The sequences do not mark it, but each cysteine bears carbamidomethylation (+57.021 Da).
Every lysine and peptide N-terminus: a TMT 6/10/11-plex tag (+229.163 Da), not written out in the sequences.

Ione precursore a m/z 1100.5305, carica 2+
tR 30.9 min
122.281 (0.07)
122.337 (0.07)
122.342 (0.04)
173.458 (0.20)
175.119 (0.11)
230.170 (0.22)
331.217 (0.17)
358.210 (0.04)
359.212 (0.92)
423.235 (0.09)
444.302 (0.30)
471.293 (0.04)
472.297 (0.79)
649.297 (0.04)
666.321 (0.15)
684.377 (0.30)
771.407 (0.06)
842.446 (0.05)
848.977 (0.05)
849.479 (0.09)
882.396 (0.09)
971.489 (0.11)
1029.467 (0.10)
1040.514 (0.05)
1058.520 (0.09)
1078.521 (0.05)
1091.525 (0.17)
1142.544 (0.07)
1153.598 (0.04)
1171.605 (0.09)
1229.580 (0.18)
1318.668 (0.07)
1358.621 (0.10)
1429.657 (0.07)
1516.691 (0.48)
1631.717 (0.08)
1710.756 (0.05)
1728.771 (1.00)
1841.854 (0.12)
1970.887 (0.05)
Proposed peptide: EIPDSAESLFSENETFR
Estimated confidence: near certain
Bonds covered: 13 of 16 | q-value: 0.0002 | Species: Homo sapiens | Precursor neutral mass: 2199.046 Da | Residues whose order the peaks leave open: S11-E12, N13-E14, T15-F16
Identified fragments: {"175.119": "y1", "230.170": "cleaved tag", "331.217": "a1", "359.212": "b1", "423.235": "y3", "444.302": "a2", "472.297": "b2", "649.297": "y5-17", "666.321": "y5", "684.377": "b4", "771.407": "b5", "842.446": "b6", "882.396": "y7", "971.489": "b7", "1029.467": "y8", "1040.514": "b8-18", "1058.520": "b8", "1091.525": "precursor-18^2", "1142.544": "y9", "1153.598": "b9-18", "1171.605": "b9", "1229.580": "y10", "1318.668": "b10", "1358.621": "y11", "1429.657": "y12", "1516.691": "y13", "1631.717": "y14", "1710.756": "y15-18", "1728.771": "y15", "1841.854": "y16"}

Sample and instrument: The biological material was derived from Homo sapiens. The sample: material: sperm from semen; clinical group: normal. The peptides come from proteins digested with trypsin. Instrument: Orbitrap Fusion, HCD.